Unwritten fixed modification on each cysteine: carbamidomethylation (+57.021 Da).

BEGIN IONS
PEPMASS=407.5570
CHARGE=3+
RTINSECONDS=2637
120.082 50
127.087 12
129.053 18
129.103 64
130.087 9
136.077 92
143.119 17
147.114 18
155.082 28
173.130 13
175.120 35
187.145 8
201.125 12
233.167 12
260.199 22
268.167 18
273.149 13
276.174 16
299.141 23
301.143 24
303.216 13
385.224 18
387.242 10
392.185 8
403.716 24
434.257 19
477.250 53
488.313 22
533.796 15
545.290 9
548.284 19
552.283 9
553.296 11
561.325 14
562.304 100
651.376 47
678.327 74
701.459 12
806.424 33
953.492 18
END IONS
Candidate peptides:
- PGLFKN[Deamidated]EMKR (prob. 99%)
Modified residues: deamidation on N6
Monoisotopic mass: 1219.6383 Da
Mass error: +8.9 ppm
Share of listed intensity explained: 52%
Organism: Homo sapiens
Observed mass: 1219.649 Da
Residues whose order the peaks leave open: N6-E7
Peaks accounted for: 562.304 [y(9)(2+)], 678.327 [y(5)], 477.250 [y(7)(2+)], 120.082 [imm. F], 175.120 [y(1)], 806.424 [y(6)], 155.082 [b(2)], 403.716 [y(6)(2+)], 434.257 [y(3)], 953.492 [y(7)], 268.167 [b(3)], 276.174 [internal FK], 533.796 [y(8)(2+)], 303.216 [y(2)], 273.149 [y(4)-18(2+)], 127.087 [a(2)], 553.296 [y(9)-18(2+)], 545.290 [y(4)-18]

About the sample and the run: The specimen is from Homo sapiens. Fragmentation used: HCD.